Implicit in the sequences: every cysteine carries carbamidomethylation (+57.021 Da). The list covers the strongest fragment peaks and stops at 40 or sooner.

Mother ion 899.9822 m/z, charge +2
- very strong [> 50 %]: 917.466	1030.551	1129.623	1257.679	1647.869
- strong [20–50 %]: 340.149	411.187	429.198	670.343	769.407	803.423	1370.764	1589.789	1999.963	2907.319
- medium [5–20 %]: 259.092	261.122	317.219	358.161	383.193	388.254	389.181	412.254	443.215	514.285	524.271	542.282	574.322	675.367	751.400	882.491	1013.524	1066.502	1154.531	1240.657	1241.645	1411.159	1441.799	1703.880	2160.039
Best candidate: EEVALQVINGATGEALGK
Match confidence: secure, 99%
Formula: C77H131N21O28 | Calculated monoisotopic mass: 1797.9472 Da | Error: +1.4 ppm | Bonds covered: 12 of 17 | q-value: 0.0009 | Protein's organism: Flavobacterium johnsoniae | Order not fixed by the main ion series: G10-A11, G13-E14, L16-K18
Fragment assignments: 259.092 b2 | 317.219 y3 | 340.149 b3-H2O | 358.161 b3 | 388.254 y4 | 411.187 b4-H2O | 412.254 internal-VALQ | 429.198 b4 | 514.285 a5 | 524.271 b5-H2O | 542.282 b5 | 574.322 y6 | 670.343 b6 | 675.367 y7 | 751.400 b7-H2O | 769.407 b7 | 803.423 y9 | 882.491 b8 | 917.466 y10 | 1013.524 y11-NH3 | 1030.551 y11 | 1129.623 y12 | 1240.657 y13-NH3 | 1257.679 y13 | 1370.764 y14 | 1441.799 y15

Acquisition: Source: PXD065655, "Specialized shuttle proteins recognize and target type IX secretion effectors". Source organism: Flavobacterium johnsoniae. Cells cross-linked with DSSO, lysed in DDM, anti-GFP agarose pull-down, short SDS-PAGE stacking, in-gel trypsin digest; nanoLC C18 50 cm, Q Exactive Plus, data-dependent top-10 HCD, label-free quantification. Conditions of this sample: strain: CJ1827 (streptomycin-resistant derivative of ATCC 17061); material: cell lysate; medium: Casitone Yeast Extract (CYE); extract: anti-GFP co-immunoprecipitation after DSSO cross-linking. Cleavage enzyme: trypsin. Instrument = Q Exactive Plus. Fragments with a clear isotope pattern were recalculated as singly charged ions.